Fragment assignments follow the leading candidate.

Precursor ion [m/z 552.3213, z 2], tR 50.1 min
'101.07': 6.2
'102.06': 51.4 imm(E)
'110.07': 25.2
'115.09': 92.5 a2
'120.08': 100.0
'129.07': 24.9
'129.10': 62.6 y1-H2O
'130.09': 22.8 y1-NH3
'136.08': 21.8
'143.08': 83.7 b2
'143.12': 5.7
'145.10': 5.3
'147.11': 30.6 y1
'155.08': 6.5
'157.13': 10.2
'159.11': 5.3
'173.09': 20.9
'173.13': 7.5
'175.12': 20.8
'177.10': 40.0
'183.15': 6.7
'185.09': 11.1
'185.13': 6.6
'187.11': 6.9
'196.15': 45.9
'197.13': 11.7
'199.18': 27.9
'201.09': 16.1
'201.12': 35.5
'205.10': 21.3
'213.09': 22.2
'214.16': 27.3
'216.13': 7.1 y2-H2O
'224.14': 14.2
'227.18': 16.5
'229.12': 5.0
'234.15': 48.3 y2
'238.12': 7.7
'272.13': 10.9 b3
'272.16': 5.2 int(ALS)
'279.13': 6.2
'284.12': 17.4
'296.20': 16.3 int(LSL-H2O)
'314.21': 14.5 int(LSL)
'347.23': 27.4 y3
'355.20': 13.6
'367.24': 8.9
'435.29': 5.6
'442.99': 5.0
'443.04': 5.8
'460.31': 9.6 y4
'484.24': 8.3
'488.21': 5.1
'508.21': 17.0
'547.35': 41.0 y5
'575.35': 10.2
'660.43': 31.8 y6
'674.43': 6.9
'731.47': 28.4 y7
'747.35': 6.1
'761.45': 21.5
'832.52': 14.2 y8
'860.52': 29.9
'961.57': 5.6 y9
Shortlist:
1. AAETALSLLSK: 99%
Modifications: none | Molecular formula: C48H86N12O17 | Precursor mass error: +4.2 ppm | Intensity explained: 45% | Cleavages seen: 9 of 10 | Order not fixed by the main ion series: none

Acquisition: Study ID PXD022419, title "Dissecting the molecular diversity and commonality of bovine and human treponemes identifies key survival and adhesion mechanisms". Sample details: material: cell pellet. Digestion protease: trypsin. MS used: Q Exactive.